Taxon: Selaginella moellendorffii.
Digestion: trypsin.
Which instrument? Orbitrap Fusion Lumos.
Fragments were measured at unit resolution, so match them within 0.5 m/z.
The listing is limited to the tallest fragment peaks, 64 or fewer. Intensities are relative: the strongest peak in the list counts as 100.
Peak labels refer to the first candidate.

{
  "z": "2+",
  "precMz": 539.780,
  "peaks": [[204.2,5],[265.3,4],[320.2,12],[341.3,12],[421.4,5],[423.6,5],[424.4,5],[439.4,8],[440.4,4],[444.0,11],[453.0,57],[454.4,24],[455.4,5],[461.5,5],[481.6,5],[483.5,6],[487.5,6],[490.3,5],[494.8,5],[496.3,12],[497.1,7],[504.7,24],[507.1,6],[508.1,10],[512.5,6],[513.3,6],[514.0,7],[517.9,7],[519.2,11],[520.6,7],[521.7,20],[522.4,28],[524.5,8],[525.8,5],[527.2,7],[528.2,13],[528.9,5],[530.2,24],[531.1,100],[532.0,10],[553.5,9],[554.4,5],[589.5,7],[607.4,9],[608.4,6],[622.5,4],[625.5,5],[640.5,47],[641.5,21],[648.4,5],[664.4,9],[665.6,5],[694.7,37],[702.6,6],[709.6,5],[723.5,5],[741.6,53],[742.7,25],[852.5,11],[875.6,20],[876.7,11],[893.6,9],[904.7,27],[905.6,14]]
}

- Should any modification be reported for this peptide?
  Negative.

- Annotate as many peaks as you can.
    204.2 y2 +GK
  341.3 y3 +H
  454.4 y4 +I
  553.5 y5 +V
  640.5 y6 +S
  741.6 y7 +T
  904.7 y8 +Y
  453.0 y8^2
  439.4 b4
  625.5 b6 +SV
  875.6 b8 +IH
  622.5 y6-18
  723.5 y7-18
  444.0 y8-18^2
  320.2 b3-18
  421.4 b4-18
  607.4 b6-18
  531.1 precursor-18^2
  455.4 y4 13C
  641.5 y6 13C
  742.7 y7 13C
  876.7 b8 13C
  905.6 y8 13C

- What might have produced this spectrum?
  SSYTSVIHGK
Confidence in the match: confident, 99%

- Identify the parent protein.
  4-hydroxy-3-methylbut-2-enyl diphosphate reductase (SELMODRAFT_163924, D8QQT9), residues 233 to 242 (shared; other genes: 2).

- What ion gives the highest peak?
  m/z 531.1, ion precursor-18^2, the whole peptide after loss of water.

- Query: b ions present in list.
  b4, b6 and b8.